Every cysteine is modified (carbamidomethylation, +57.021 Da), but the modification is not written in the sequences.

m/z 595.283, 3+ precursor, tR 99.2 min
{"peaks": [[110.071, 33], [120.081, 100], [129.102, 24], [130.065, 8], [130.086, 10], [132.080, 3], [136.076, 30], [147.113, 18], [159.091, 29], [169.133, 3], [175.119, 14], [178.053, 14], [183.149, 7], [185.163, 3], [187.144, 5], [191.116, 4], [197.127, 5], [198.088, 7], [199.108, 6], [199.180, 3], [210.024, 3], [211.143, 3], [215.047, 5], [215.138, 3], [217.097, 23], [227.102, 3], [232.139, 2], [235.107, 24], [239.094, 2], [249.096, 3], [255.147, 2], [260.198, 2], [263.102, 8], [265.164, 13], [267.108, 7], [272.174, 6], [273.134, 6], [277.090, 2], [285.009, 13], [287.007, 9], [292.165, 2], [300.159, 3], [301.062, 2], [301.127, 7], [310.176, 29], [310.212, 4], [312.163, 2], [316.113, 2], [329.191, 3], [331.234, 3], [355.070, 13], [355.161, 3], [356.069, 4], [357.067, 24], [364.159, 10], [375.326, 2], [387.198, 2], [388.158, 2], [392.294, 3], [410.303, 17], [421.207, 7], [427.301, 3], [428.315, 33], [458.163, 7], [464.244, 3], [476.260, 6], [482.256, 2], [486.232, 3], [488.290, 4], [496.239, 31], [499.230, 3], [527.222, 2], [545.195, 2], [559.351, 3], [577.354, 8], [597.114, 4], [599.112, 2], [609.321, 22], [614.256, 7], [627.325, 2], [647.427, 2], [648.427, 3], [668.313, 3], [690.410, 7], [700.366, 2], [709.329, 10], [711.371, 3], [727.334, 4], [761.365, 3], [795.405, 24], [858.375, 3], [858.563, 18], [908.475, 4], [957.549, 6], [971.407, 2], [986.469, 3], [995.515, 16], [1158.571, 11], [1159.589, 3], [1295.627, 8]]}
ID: FDPEHYSIWLGEYK
Reliability: 99%
Mods: none | Chemical formula: C86H114N18O24 | Theoretical neutral mass: 1782.8253 Da | Bonds covered: 10 of 13 | From protein: Elongation factor 1-gamma (551211, A0A7M7IHB7) | Position in protein: 303-316
Explained peaks: 110.071 is immonium H | 120.081 is immonium F | 129.102 is y1-H2O | 130.086 is y1-NH3 | 136.076 is immonium Y | 147.113 is y1 | 159.091 is immonium W | 199.108 is internal-PE-CO | 227.102 is internal-PE | 235.107 is a2 | 249.096 is internal-EH-H2O | 263.102 is b2 | 267.108 is internal-EH | 273.134 is internal-HY-CO | 292.165 is y2-H2O | 301.127 is internal-HY | 310.176 is y2 | 364.159 is internal-PEH | 387.198 is internal-SIW | 388.158 is internal-HYS | 421.207 is y3-H2O | 486.232 is internal-WLGE | 496.239 is y4 | 527.222 is internal-PEHY | 609.321 is y5 | 614.256 is internal-PEHYS | 727.334 is internal-PEHYSI | 761.365 is y12^2+ | 795.405 is y6 | 908.475 is y7 | 971.407 is b8-H2O | 995.515 is y8 | 1158.571 is y9 | 1295.627 is y10

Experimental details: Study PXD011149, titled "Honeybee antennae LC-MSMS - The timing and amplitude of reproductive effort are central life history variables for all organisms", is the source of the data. This sample is of Apis mellifera origin. Nurse bee antennae homogenized in liquid nitrogen, urea/thiourea/CHAPS lysis, trypsin digestion, high pH reversed-phase fractionation into 7 fractions; nano-LC-MS/MS on Q Exactive HF with EASY-nLC 1200; label-free quantification in PEAKS. The protein sample was treated with trypsin for digestion.